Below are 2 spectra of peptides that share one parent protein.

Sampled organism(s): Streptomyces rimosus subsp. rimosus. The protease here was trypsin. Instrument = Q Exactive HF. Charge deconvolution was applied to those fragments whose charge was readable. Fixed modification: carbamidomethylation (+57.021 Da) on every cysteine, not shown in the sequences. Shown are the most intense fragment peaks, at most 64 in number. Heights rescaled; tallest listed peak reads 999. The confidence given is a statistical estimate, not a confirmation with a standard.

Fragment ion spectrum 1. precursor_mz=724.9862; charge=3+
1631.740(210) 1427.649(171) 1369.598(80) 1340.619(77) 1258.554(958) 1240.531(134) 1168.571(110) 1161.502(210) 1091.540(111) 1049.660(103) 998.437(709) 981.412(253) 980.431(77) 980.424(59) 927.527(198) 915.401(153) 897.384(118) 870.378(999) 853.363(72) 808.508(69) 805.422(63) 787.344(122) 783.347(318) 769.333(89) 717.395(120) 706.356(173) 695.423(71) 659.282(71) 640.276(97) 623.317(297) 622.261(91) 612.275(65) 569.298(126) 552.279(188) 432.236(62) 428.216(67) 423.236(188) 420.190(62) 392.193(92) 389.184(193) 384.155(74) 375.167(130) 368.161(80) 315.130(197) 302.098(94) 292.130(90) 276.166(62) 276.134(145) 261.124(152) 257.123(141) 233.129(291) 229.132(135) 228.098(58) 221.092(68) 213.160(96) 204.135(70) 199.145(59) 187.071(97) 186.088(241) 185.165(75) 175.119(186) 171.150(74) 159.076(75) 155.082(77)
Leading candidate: GAGAYGYFQPYQSCAEFTR
Estimated confidence: very strong, 99%
Peak identities:
y1: 175.119
b3: 186.088
internal YG: 221.092
a4: 229.132
internal PY-CO: 233.129
b4: 257.123
internal PY: 261.124
internal FQ: 276.134
y2: 276.166
internal YQ: 292.130
internal GYF: 368.161
internal YGY: 384.155
internal QPY: 389.184
a5: 392.193
b5: 420.190
y3: 423.236
y4: 552.279
a7: 612.275
b7-H2O: 622.261
y5: 623.317
b7: 640.276
b8-H2O: 769.333
y6: 783.347
b8: 787.344
y7: 870.378
b9-H2O: 897.384
b9: 915.401
y8-H2O: 980.424
y8-NH3: 981.412
y8: 998.437
y9: 1161.502
y10: 1258.554
y11-NH3: 1369.598

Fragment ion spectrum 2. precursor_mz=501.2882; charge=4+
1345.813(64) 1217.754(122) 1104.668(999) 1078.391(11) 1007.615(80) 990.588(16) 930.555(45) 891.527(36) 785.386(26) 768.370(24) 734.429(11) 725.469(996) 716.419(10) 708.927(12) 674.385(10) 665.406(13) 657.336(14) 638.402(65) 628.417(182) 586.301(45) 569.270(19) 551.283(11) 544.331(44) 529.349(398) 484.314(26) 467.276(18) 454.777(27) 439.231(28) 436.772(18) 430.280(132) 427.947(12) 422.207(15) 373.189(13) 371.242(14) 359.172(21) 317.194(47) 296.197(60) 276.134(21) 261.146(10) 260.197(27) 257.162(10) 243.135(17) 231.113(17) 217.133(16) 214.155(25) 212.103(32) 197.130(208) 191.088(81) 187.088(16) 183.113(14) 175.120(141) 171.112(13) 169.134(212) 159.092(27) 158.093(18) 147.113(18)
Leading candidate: LGGPNFAQIPVNRPVAPVR
Estimated confidence: very strong, 99%
Peak identities:
y1-NH3: 158.093
b2: 171.112
y1: 175.120
internal GGP: 212.103
y2-NH3: 257.162
internal PNF: 359.172
y3: 371.242
b5-NH3: 422.207
b5: 439.231
y8 2+: 454.777
internal PVNR: 467.276
y10-NH3 2+: 544.331
b6-NH3: 569.270
b6: 586.301
y6: 638.402
b7: 657.336
y13 2+: 708.927
b8-NH3: 768.370
y8-NH3: 891.527
y9-NH3: 990.588
y9: 1007.615
y10: 1104.668
y11: 1217.754
y12: 1345.813

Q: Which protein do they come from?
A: Catalase (katE, A0ABY3ZCM1).

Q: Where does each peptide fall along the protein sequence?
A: GAGAYGYFQPYQSCAEFTR (73-91), LGGPNFAQIPVNRPVAPVR (365-383).

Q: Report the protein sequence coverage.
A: 5% coverage, from 38 of 699 residues.